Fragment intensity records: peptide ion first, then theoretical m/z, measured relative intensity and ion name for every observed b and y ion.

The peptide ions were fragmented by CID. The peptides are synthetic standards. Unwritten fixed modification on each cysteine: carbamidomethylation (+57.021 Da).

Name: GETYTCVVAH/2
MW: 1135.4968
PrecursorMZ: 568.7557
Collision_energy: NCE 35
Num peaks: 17
187.0713 2 b2
227.1139 13 y2
288.1190 35 b3
293.1443 11 y5++
326.1823 25 y3
343.6682 6 y6++
425.2507 21 y4
451.1823 31 b4
540.2449 1 y9++
552.2300 14 b5
585.2814 45 y5
686.3290 97 y6
712.2607 4 b6
811.3291 11 b7
849.3923 100 y7
910.3975 10 b8
981.4346 7 b9

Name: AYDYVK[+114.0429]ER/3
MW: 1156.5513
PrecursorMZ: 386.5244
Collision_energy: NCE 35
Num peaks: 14
175.1190 3 y1
235.1077 15 b2
273.6534 16 y3++
304.1616 10 y2
323.1876 12 y4++
350.1347 7 b3
404.7192 13 y5++
427.7058 2 b6++
462.2327 100 y6++
513.1980 6 b4
543.7643 22 y7++
546.2994 19 y3
612.2664 4 b5
645.3679 8 y4

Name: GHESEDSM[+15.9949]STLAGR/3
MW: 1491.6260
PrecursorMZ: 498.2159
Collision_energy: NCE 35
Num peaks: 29
175.1190 3 y1
195.0876 1 b2
208.6344 2 y4++
232.1404 10 y2
259.1583 3 y5++
303.1775 52 y3
371.6356 7 b7++
376.1920 8 y7++
411.1623 10 b4
416.2616 42 y4
419.7080 10 y8++
445.1533 29 b8++
477.2215 10 y9++
488.6693 100 b9++
517.3093 13 y5
539.1931 23 b10++
540.2049 4 b5
541.7428 2 y10++
585.2588 2 y11++
595.7352 38 b11++
604.3413 31 y6
631.2537 13 b12++
649.7801 2 y12++
655.2318 11 b6
659.7644 4 b13++
742.2639 6 b7
751.3767 2 y7
889.2993 5 b8
976.3312 2 b9